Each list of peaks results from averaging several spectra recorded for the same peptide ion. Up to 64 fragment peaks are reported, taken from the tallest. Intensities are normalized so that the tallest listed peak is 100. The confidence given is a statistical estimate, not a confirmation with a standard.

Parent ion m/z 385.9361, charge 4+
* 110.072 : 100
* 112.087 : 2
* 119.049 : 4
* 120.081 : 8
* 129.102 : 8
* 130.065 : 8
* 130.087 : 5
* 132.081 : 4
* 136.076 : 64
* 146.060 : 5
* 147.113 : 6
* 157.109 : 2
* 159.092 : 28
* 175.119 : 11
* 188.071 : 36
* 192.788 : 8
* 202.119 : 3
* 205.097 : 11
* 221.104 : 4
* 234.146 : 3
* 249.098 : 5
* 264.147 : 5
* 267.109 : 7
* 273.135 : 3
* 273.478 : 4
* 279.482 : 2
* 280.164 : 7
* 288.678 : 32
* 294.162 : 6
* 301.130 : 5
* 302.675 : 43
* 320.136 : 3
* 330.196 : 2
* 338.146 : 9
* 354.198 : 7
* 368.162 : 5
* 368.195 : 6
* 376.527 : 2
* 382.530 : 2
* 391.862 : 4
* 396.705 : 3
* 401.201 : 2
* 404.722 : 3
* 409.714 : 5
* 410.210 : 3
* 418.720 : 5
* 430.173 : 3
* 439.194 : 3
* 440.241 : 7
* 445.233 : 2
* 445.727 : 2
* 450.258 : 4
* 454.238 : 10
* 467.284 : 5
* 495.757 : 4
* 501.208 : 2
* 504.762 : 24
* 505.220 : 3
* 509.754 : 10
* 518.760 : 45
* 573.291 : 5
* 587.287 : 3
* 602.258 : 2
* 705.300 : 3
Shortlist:
1. RRPGHMTAEHYW [99%]
Chemical formula: C68H97N23O17S
Monoisotopic mass: 1539.7153 Da
Cleavages seen: 9 of 11
Organism: Escherichia coli
Residues whose order the peaks leave open: P3-G4
Peak identities: 110.072 = Imm-H, 136.076 = Imm-Y, 518.760 = b9 2+, 302.675 = b5 2+, 159.092 = Imm-W, 205.097 = y1, 454.238 = b8 2+, 509.754 = b9-H2O 2+, 338.146 = internal AEH, 267.109 = internal EH, 368.195 = b6 2+, 294.162 = b5-NH3 2+, 249.098 = internal EH-H2O, 418.720 = b7 2+, 301.130 = internal HY, 368.162 = y2, 409.714 = b7-H2O 2+, 467.284 = b4, 391.862 = b10 3+, 450.258 = b4-NH3, 202.119 = b5 3+, 273.135 = internal HY-CO, 439.194 = internal TAEH, 505.220 = y3, 587.287 = b10 2+, 320.136 = internal AEH-H2O, 430.173 = internal EHY, 410.210 = b7-NH3 2+, 234.146 = b4 2+, 705.300 = y5, 445.233 = b8-H2O 2+, 501.208 = internal AEHY, 445.727 = b8-NH3 2+, 157.109 = b2 2+, 279.482 = b7 3+, 112.087 = Imm-R-NH3

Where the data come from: This one is from Escherichia coli. Fragmentation | HCD.